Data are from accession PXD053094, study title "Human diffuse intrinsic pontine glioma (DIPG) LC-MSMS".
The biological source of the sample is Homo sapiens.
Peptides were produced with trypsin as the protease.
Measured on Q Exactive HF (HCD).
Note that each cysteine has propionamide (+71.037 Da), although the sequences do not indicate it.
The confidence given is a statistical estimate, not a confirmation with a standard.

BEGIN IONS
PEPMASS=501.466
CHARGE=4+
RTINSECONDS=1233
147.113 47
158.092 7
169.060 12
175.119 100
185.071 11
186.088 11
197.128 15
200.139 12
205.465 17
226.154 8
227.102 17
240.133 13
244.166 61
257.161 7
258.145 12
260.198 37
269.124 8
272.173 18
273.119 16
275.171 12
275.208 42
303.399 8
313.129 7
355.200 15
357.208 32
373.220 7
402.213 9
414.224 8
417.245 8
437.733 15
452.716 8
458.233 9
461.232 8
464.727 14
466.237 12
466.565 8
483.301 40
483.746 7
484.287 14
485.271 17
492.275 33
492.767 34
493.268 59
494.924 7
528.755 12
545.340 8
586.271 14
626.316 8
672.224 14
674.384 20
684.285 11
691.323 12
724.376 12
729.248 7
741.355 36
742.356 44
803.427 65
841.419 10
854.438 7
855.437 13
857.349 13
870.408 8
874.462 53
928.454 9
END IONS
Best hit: GQGPDETM[Oxidation]DGASGENEHKK (probable, 90%)
PTMs: oxidation on M8
Molecular formula: C78H123N25O35S
Intensity explained: 14%
Bond coverage: 7 of 18
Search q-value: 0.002
Protein's organism: Homo sapiens
Measured neutral mass: 2001.835 Da
Labelled peaks: 147.113 y1, 158.092 a2, 169.060 b2-NH3, 186.088 b2, 275.208 y2, 464.727 y8++, 528.755 y10++, 586.271 y11++, 841.419 y7, 928.454 y8